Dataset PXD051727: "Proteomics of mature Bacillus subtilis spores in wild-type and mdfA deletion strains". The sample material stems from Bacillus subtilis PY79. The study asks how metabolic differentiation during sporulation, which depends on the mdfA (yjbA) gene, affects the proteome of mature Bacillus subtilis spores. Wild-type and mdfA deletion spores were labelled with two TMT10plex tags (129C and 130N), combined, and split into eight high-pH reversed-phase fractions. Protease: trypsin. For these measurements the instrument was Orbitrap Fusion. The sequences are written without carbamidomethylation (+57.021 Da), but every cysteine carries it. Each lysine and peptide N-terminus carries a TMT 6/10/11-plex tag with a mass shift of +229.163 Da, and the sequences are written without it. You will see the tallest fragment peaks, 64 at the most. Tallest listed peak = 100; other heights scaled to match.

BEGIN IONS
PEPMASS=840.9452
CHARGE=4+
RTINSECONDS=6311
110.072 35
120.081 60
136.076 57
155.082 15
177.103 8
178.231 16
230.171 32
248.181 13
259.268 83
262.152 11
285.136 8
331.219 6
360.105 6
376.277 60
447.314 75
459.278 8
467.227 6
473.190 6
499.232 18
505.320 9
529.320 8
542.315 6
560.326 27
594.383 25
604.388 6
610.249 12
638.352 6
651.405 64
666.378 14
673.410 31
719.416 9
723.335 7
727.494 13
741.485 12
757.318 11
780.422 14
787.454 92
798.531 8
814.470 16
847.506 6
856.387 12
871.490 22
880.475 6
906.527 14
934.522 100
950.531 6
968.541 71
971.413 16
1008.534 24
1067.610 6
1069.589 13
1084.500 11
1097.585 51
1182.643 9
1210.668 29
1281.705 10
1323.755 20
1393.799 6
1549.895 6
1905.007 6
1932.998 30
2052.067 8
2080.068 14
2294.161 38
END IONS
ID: TQTLNFYIIN(deam)DELHFVDVPGYGFAK
Conf.: 0.75
Other contenders: TQTLNFYIINDELHFVDVPGYGFAK as its M+1 isotope, probability 0.05; other, probability 0.20
The 1 Da shift has two readings: isotope or deamidation.
Protein: Probable GTP-binding protein EngB (engB, P38424); Location: 59-83; Organism: Bacillus subtilis; Measured neutral mass: 3359.752 Da
Annotation for the leading candidate: 110.072 [immonium H], 120.081 [immonium F], 136.076 [immonium Y], 155.082 [internal PG], 230.171 [intact tag], 285.136 [internal HF], 331.219 [b1], 360.105 [internal N(deam)DE], 376.277 [y1], 447.314 [y2], 459.278 [b2], 473.190 [internal IN(deam)DE], 499.232 [internal HFVD], 542.315 [b3-18], 560.326 [b3], 594.383 [y3], 651.405 [y4], 673.410 [b4], 787.454 [b5], 814.470 [y5], 871.490 [y6], 906.527 [a6], 934.522 [b6], 968.541 [y7], 1067.610 [y8], 1069.589 [a7], 1097.585 [b7], 1182.643 [y9], 1210.668 [b8], 1281.705 [y10], 1323.755 [b9], 1905.007 [a14], 1932.998 [b14], 2052.067 [a15], 2080.068 [b15], 2294.161 [b17]